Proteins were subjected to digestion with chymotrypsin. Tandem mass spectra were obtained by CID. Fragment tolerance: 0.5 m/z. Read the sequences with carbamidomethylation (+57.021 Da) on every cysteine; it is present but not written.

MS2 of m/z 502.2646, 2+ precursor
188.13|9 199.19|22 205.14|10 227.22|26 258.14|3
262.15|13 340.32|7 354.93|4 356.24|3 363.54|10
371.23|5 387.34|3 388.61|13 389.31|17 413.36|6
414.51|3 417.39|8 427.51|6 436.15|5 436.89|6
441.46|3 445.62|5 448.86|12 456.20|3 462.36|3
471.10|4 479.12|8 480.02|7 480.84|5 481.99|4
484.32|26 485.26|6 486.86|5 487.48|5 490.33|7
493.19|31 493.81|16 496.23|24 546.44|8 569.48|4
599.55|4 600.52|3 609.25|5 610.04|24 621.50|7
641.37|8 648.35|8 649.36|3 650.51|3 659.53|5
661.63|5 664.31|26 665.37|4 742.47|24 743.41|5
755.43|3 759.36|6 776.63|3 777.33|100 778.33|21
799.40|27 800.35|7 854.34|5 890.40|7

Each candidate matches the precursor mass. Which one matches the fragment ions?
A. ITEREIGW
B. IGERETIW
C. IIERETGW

The answer is IIERETGW, option C.

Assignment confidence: 99%
Peak labels:
188.13 → y1-17
199.19 → a2
205.14 → y1
227.22 → b2
262.15 → y2
356.24 → b3
389.31 → y6^2+
484.32 → a4
493.19 → parent-18^2+
641.37 → b5
648.35 → y5
649.36 → y5 isotope
742.47 → b6
743.41 → b6 isotope
759.36 → y6-18
777.33 → y6
778.33 → y6 isotope
799.40 → b7
800.35 → b7 isotope
890.40 → y7